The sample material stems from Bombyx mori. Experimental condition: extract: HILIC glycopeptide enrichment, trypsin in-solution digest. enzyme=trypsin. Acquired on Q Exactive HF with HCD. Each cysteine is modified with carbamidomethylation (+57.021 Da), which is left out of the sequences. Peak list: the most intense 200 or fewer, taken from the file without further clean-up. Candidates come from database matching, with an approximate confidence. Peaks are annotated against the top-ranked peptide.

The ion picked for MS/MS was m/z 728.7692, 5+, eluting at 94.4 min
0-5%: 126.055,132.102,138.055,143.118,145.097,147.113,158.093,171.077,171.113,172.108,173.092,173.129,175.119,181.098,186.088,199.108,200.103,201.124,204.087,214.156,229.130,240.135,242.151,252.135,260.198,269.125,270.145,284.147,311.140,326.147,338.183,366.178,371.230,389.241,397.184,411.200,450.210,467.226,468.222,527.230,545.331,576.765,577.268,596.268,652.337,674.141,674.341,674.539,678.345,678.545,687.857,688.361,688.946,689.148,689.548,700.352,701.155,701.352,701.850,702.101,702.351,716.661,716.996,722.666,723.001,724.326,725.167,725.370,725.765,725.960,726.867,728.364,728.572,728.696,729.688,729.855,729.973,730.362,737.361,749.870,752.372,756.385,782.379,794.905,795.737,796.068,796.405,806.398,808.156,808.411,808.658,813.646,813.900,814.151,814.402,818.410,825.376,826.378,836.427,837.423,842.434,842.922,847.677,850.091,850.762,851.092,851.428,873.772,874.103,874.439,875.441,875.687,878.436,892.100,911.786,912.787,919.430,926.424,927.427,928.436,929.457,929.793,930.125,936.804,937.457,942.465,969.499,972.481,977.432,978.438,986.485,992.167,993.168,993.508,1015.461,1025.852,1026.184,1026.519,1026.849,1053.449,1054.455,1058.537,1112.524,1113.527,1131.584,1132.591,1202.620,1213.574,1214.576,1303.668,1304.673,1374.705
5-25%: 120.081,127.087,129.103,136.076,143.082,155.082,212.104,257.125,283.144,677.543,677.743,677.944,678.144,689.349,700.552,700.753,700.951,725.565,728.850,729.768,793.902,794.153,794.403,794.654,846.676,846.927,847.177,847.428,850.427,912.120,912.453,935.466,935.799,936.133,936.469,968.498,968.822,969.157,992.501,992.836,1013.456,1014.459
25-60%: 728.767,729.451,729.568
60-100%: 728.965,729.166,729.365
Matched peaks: 132.102 [y1 +L], 260.198 [y2 +K], 389.241 [y3 +E], 1131.584 [y10], 1202.620 [y11 +A], 1303.668 [y12 +T], 652.337 [y12^2+], 1374.705 [y13 +A], 687.857 [y13^2+], 756.385 [y14^2+ +H], 795.737 [y24^3+], 850.091 [y25^3+ +Y], 873.772 [y26^3+ +A], 911.786 [y27^3+ +N], 992.167 [y30^3+ +AVA], 1025.852 [y31^3+ +T], 688.946 [y36^5+], 700.352 [y37^5+ +G], 143.082 [b2 +AA], 200.103 [b3 +G], 257.125 [b4 +G], 411.200 [b6 +PG], 468.222 [b7 +G], 737.361 [b10 +PTA], 836.427 [b11 +V], 935.466 [b22^2+], 929.457 [b32^3+], 371.230 [y3-18], 450.210 [b7-18], 818.410 [b11-18], 172.108 [a3], 229.130 [a4], 725.167 [prec-18^5+], 728.767 [prec^5+], 186.088 [int. AGG], 212.104 [int. GGP], 242.151 [int. AVA], 252.135 [int. PTA-18], 269.125 [int. GGPG], 270.145 [int. PTA], 326.147 [int. TSH], 397.184 [int. ATSH], 136.076 [imm(Y)], 688.361 [y13^2+ isotope], 689.148 [y36^5+ isotope], 689.349 [y36^5+ 2nd isotope], 689.548 [y36^5+ 3rd isotope], 700.552 [y37^5+ isotope], 700.753 [y37^5+ 2nd isotope], 700.951 [y37^5+ 3rd isotope], 725.370 [prec-18^5+ isotope], 725.565 [prec-18^5+ 2nd isotope], 725.765 [prec-18^5+ 3rd isotope], 728.965 [prec^5+ isotope], 729.166 [prec^5+ 2nd isotope], 729.365 [prec^5+ 3rd isotope], 796.068 [y24^3+ isotope], 796.405 [y24^3+ 2nd isotope], 850.427 [y25^3+ isotope], 850.762 [y25^3+ 2nd isotope], 851.092 [y25^3+ 3rd isotope], 874.103 [y26^3+ isotope], 874.439 [y26^3+ 2nd isotope], 912.120 [y27^3+ isotope], 912.453 [y27^3+ 2nd isotope], 912.787 [y27^3+ 3rd isotope], 929.793 [b32^3+ isotope], 930.125 [b32^3+ 2nd isotope], 992.501 [y30^3+ isotope], 992.836 [y30^3+ 2nd isotope], 993.168 [y30^3+ 3rd isotope], 1026.184 [y31^3+ isotope], 1026.519 [y31^3+ 2nd isotope], 1026.849 [y31^3+ 3rd isotope], 1132.591 [y10 isotope], 1304.673 [y12 isotope]
Rank 1: AAGGPGGPTAVANAYSTGRGGVATSHATAYGGPRPDEKL - near certain
Formula: C155H243N49O53
Monoisotopic mass: 3638.7826 Da
Precursor mass error: +7.4 ppm
Explained intensity: 51%
Cleavages seen: 23 of 38
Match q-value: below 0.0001
From protein: Cuticle protein (101746215, A0A8R1WLL5)
Neutral mass: 3638.810 Da
Order not shown by the fragments: P5-G6, S16-V22, A23-S25, Y30-G32, P33-D36
Probable co-eluting peptide: FYSTEDVQTVSTTQEEYR [z=3] - 175.119 [y1], 311.140 [b2], 338.183 [y2], 467.226 [y3], 596.268 [y4], 724.326 [y5], 825.376 [y6], 926.424 [y7], 1013.456 [y8], 1112.524 [y9], 1213.574 [y10]